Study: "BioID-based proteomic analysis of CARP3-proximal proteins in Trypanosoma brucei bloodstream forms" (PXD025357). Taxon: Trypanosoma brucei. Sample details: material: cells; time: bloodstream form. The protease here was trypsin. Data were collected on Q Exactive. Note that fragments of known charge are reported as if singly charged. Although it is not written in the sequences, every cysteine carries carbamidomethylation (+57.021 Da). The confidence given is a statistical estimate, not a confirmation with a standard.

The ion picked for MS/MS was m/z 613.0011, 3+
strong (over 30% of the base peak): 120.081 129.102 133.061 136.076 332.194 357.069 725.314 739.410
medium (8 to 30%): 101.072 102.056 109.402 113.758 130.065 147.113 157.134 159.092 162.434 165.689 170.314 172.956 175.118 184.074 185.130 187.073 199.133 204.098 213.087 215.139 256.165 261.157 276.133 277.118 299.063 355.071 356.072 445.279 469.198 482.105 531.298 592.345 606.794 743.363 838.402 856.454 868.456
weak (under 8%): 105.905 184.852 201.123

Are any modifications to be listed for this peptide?
No modification to report.

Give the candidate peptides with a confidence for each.
LAAFQPDIIEFFLANK (99%)

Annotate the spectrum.
m/z 101.072: immonium Q
m/z 102.056: immonium E
m/z 120.081: immonium F
m/z 129.102: y1-18
m/z 147.113: y1
m/z 157.134: a2
m/z 185.130: b2
m/z 256.165: b3
m/z 261.157: y2
m/z 332.194: y3
m/z 445.279: y4
m/z 531.298: b5
m/z 592.345: y5
m/z 739.410: y6
m/z 743.363: b7
m/z 856.454: b8
m/z 868.456: y7

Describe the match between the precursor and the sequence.
The m/z should be 613.0013 in theory, so the error is -0.4 ppm.

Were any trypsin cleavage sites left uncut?
No, none.

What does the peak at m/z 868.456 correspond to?
The peak at m/z 868.456 comes from y7, that is, the last 7 residues (EFFLANK), charge 1+.